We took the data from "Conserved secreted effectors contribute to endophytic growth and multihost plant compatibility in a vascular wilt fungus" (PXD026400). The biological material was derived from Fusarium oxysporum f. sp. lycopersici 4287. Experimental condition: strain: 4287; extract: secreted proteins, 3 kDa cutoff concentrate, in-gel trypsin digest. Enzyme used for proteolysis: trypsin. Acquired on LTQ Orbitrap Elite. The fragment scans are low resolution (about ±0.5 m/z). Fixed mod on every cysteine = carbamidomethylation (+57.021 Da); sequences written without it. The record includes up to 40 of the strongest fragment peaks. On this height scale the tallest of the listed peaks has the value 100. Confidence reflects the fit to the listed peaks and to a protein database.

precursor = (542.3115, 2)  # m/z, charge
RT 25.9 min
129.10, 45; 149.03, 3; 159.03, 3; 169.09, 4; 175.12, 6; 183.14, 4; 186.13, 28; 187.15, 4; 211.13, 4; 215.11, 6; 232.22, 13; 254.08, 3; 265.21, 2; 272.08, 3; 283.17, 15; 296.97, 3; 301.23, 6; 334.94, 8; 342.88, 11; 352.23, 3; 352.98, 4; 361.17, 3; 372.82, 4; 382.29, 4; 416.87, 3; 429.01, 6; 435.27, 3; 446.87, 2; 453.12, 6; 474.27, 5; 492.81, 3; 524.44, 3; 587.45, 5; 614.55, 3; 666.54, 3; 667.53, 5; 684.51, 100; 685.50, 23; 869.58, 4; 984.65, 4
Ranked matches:
* VDGKPLLEGR (near certain, 99%)
Calculated mass: 1082.6084 Da | Precursor error: +0.0 ppm
Peak identities:
- y1, 175.12
- y2, 232.22
- b3-H2O, 254.08
- b3, 272.08
- y6²⁺, 342.88
- y3, 361.17
- b4-H2O, 382.29
- y4, 474.27
- y9²⁺, 492.81
- y5, 587.45
- y6-H2O, 666.54
- y6-NH3, 667.53
- y6, 684.51
- y6 13C, 685.50
- y8, 869.58
- y9, 984.65